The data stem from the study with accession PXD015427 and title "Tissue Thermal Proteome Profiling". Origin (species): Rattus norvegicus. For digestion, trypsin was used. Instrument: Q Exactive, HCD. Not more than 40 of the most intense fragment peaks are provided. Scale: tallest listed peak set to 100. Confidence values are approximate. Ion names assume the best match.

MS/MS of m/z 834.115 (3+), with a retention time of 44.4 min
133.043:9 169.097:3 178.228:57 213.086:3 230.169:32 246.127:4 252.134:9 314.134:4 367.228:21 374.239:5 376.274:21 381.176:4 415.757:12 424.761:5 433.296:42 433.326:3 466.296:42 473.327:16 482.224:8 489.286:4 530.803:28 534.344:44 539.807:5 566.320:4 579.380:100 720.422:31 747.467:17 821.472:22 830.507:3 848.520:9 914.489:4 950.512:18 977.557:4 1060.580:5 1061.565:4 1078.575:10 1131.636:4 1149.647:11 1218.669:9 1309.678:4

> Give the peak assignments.
133.043 = immonium C(cam), 169.097 = int(PA), 230.169 = tag ion, 367.228 = b1, 374.239 = b5²⁺, 376.274 = y1, 415.757 = b6-H2O²⁺, 424.761 = b6²⁺, 433.296 = y2, 466.296 = b2, 489.286 = b7²⁺, 530.803 = b8-H2O²⁺, 534.344 = y3, 539.807 = b8²⁺, 566.320 = b9-H2O²⁺, 579.380 = b3, 720.422 = y4, 747.467 = b5, 821.472 = y5, 830.507 = b6-H2O, 848.520 = b6, 950.512 = y6, 977.557 = b7, 1078.575 = y7, 1131.636 = b9-H2O, 1149.647 = b9, 1309.678 = b10

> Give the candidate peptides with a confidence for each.
1. [TMT6plex]-HVLPATETAC[Carbamidomethyl]LQETWTGK[TMT6plex]: very high

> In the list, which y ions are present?
y1, y2, y3, y4, y5, y6 and y7.

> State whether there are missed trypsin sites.
No site was missed.

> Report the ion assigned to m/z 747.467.
m/z 747.467 is labelled b5, which refers to the first 5 residues (HVLPA), charge 1+.